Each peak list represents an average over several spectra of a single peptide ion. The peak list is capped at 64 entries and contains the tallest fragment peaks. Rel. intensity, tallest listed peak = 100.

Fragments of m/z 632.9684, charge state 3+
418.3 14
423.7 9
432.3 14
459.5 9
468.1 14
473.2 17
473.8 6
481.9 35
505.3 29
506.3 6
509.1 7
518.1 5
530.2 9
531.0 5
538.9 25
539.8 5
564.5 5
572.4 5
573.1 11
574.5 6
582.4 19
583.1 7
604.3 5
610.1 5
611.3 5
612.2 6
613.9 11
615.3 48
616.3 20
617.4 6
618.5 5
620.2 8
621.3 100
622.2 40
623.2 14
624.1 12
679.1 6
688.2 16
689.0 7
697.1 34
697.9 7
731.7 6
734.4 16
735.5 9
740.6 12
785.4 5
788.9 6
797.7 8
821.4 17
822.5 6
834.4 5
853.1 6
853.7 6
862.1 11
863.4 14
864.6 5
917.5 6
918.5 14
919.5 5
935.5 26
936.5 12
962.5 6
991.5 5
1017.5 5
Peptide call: GHQGNVAAGAVNSTQSNER [confident]
Elemental formula: C74H121N29O30
Monoisotopic mass: 1895.8834 Da
Intensity explained: 41%
Backbone bonds with an ion: 8 of 18
Assignments: 418.3 -> y3; 432.3 -> b10²⁺; 481.9 -> b11²⁺; 505.3 -> y4; 506.3 -> y4 13C; 538.9 -> b12²⁺; 615.3 -> y5-H2O; 697.1 -> b15²⁺; 734.4 -> y6; 740.6 -> b16²⁺; 797.7 -> b17²⁺; 821.4 -> y7; 822.5 -> y7 13C; 862.1 -> b18²⁺; 863.4 -> b10; 864.6 -> b10 13C; 917.5 -> y8-H2O; 935.5 -> y8; 936.5 -> y8 13C; 962.5 -> b11

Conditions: The sample was taken from Rattus norvegicus. Fragmentation by CID. Fragment tolerance: 0.5 m/z.